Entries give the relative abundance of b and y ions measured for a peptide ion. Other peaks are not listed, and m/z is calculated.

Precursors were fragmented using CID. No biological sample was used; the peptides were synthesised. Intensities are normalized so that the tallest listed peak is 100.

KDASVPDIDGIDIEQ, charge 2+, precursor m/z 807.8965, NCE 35
```text
1114.53 [100] [y10]
501.27 [55] [b5]
1339.67 [21] [b13]
1111.56 [19] [b11]
1468.72 [16] [b14]
789.36 [16] [y7]
826.43 [13] [b8]
734.86 [10] [b14++]
941.46 [10] [b9]
504.23 [8] [y4]
1226.59 [8] [b12]
674.34 [7] [y6]
902.45 [4] [y8]
713.35 [4] [b7]
276.12 [3] [y2]
244.13 [3] [b2]
670.34 [2] [b13++]
598.32 [2] [b6]
315.17 [1] [b3]
1017.47 [1] [y9]
1213.59 [1] [y11]
613.80 [1] [b12++]
389.20 [1] [y3]
402.20 [1] [b4]
1300.63 [1] [y12]
617.31 [1] [y5]
998.48 [1] [b10]
357.18 [1] [b7++]
471.23 [1] [b9++]
556.29 [1] [b11++]
1371.66 [1] [y13]
499.74 [1] [b10++]
1486.69 [1] [y14]
```

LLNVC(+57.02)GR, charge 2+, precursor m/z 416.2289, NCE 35
```text
605.28 [100] [y5]
227.18 [29] [b2]
392.17 [19] [y3]
491.24 [14] [y4]
341.22 [11] [b3]
440.29 [7] [b4]
303.14 [5] [y5++]
718.37 [5] [y6]
359.69 [3] [y6++]
232.14 [2] [y2]
600.32 [2] [b5]
657.34 [1] [b6]
175.12 [1] [y1]
246.12 [1] [y4++]
```

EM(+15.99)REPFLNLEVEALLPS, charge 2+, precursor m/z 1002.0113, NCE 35
```text
900.96 [100] [b15++]
844.42 [51] [b14++]
787.88 [11] [b13++]
1800.92 [8] [b15]
919.43 [4] [b7]
1687.84 [4] [b14]
949.49 [3] [b16++]
1146.56 [2] [b9]
1374.67 [2] [b11]
752.36 [2] [b12++]
1275.60 [1] [b10]
1503.71 [1] [b12]
562.23 [1] [b4]
970.55 [1] [y9]
806.35 [1] [b6]
1574.75 [1] [b13]
316.19 [1] [y3]
1033.48 [1] [b8]
687.84 [1] [b11++]
629.35 [1] [y6]
857.46 [1] [y8]
659.28 [1] [b5]
863.97 [1] [y15++]
433.19 [1] [b3]
429.27 [1] [y4]
937.49 [1] [y16++]
1441.79 [1] [y13]
728.42 [1] [y7]
500.31 [1] [y5]
638.31 [1] [b10++]
1197.67 [1] [y11]
1084.59 [1] [y10]
517.24 [1] [b8++]
1344.74 [1] [y12]
1726.94 [1] [y15]
1570.84 [1] [y14]
```

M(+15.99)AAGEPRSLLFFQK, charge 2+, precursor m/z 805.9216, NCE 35
```text
1135.66 [100] [y9]
1189.60 [83] [b11]
1042.54 [65] [b10]
1336.67 [58] [b12]
569.31 [50] [y4]
422.24 [36] [y3]
696.89 [35] [y12++]
1464.73 [26] [b13]
595.31 [25] [b11++]
568.33 [24] [y9++]
682.39 [22] [y5]
732.40 [22] [y13++]
732.87 [22] [b13++]
929.45 [20] [b9]
476.18 [18] [b5]
1321.73 [17] [y11]
668.84 [16] [b12++]
661.37 [16] [y11++]
275.17 [12] [y2]
729.33 [12] [b7]
290.12 [9] [b3]
521.77 [9] [b10++]
1392.76 [9] [y12]
882.51 [9] [y7]
795.48 [9] [y6]
465.23 [7] [b9++]
1264.70 [4] [y10]
1463.80 [3] [y13]
1038.61 [3] [y8]
573.23 [2] [b6]
347.14 [2] [b4]
816.37 [2] [b8]
365.17 [1] [b7++]
408.69 [1] [b8++]
```

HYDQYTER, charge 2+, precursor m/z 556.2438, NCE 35
```text
811.36 [100] [y6]
974.42 [61] [y7]
301.13 [42] [b2]
696.33 [34] [y5]
416.16 [11] [b3]
568.27 [7] [y4]
937.37 [6] [b7]
405.21 [4] [y3]
707.28 [4] [b5]
175.12 [3] [y1]
544.22 [3] [b4]
354.14 [2] [b5++]
808.33 [2] [b6]
487.71 [1] [y7++]
304.16 [1] [y2]
406.18 [1] [y6++]
272.61 [1] [b4++]
404.67 [1] [b6++]
348.67 [1] [y5++]
```

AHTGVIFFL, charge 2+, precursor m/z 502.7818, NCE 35
```text
437.23 [100] [b8++]
726.39 [40] [b7]
873.46 [31] [b8]
279.17 [30] [y2]
579.32 [23] [b6]
426.24 [18] [y3]
466.24 [11] [b5]
539.32 [9] [y4]
467.26 [2] [y8++]
363.70 [2] [b7++]
796.46 [1] [y7]
209.10 [1] [b2]
310.15 [1] [b3]
367.17 [1] [b4]
695.41 [1] [y6]
638.39 [1] [y5]
```

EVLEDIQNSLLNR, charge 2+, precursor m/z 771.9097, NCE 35
```text
844.46 [100] [y7]
716.40 [79] [y6]
657.85 [61] [y11++]
1072.57 [57] [y9]
402.25 [46] [y3]
602.36 [43] [y5]
699.36 [43] [b6]
827.41 [35] [b7]
1201.62 [34] [y10]
515.33 [33] [y4]
289.16 [31] [y2]
957.55 [28] [y8]
1254.66 [25] [b11]
1141.57 [18] [b10]
941.46 [16] [b8]
1028.49 [15] [b9]
1368.70 [13] [b12]
586.27 [11] [b5]
471.24 [10] [b4]
1314.70 [9] [y11]
601.31 [9] [y10++]
342.20 [6] [b3]
229.12 [3] [b2]
1413.77 [1] [y12]
479.28 [1] [y8++]
```

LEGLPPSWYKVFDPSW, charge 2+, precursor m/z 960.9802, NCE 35
```text
754.86 [100] [y12++]
1508.72 [25] [y12]
1532.78 [20] [b13]
389.18 [14] [y3]
858.94 [9] [b15++]
1417.75 [7] [b12]
413.24 [4] [b4]
504.21 [4] [y4]
1041.50 [4] [y8]
300.16 [4] [b3]
1411.67 [4] [y11]
1270.68 [4] [b11]
878.44 [3] [y7]
880.46 [3] [b8]
1043.52 [2] [b9]
839.92 [2] [y14++]
811.41 [2] [y13++]
1227.58 [2] [y9]
651.28 [2] [y5]
904.44 [1] [y15++]
750.35 [1] [y6]
1171.61 [1] [b10]
766.89 [1] [b13++]
292.13 [1] [y2]
694.38 [1] [b7]
510.29 [1] [b5]
1314.62 [1] [y10]
815.42 [1] [b14++]
1678.83 [1] [y14]
709.38 [1] [b12++]
607.34 [1] [b6]
614.30 [1] [y9++]
706.34 [1] [y11++]
635.85 [1] [b11++]
1621.80 [1] [y13]
521.26 [1] [y8++]
1629.83 [1] [b14]
586.31 [1] [b10++]
```

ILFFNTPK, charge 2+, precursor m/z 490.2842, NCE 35
```text
753.39 [100] [y6]
227.18 [30] [b2]
606.32 [13] [y5]
377.20 [7] [y6++]
459.26 [6] [y4]
866.48 [5] [y7]
374.24 [4] [b3]
433.74 [2] [y7++]
736.40 [2] [b6]
244.17 [1] [y2]
345.21 [1] [y3]
521.31 [1] [b4]
635.36 [1] [b5]
833.46 [1] [b7]
147.11 [1] [y1]
230.13 [1] [y4++]
```